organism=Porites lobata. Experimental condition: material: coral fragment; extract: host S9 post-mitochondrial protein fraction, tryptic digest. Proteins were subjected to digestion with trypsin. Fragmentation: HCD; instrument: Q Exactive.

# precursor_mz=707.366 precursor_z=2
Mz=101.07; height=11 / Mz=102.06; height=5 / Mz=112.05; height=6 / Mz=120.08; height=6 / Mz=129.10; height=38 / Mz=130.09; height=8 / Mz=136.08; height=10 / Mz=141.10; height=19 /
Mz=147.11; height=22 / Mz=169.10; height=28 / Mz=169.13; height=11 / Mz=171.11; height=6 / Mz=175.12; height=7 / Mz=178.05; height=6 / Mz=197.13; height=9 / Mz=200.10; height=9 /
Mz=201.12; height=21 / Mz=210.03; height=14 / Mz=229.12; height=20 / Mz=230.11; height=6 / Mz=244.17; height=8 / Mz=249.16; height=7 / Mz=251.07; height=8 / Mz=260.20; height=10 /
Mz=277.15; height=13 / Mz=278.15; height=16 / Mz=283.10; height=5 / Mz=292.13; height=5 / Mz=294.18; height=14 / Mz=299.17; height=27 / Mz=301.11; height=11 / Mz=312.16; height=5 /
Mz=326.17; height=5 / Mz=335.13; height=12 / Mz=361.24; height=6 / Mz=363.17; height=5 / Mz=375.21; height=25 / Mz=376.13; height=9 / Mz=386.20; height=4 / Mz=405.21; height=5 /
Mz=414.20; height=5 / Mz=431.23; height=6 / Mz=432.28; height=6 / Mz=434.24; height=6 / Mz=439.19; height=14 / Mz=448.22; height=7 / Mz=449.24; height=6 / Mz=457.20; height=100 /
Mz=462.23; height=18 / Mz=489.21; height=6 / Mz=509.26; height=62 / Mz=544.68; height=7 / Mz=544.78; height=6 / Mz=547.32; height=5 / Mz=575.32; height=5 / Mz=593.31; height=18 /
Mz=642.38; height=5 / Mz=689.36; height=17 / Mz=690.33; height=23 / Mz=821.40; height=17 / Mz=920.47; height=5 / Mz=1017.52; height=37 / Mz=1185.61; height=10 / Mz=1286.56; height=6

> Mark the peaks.
147.11 (y1); 260.20 (y2); 821.40 (y8); 920.47 (y9); 1017.52 (y10); 509.26 (y10^2+); 544.78 (y11^2+); 1185.61 (y12); 593.31 (y12^2+); 229.12 (b2); 326.17 (b3); 129.10 (y1-H2O); 130.09 (y1-NH3); 575.32 (b6-H2O); 201.12 (a2); 312.16 (internal PVD); 102.06 (E immonium)

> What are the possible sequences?
VEPAPVDSGTSNIK, 99%

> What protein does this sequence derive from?
MSP domain-containing protein (PLOB_00040471, A0ABN8PDK5), residues 159 to 172.

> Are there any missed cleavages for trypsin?
No site was missed.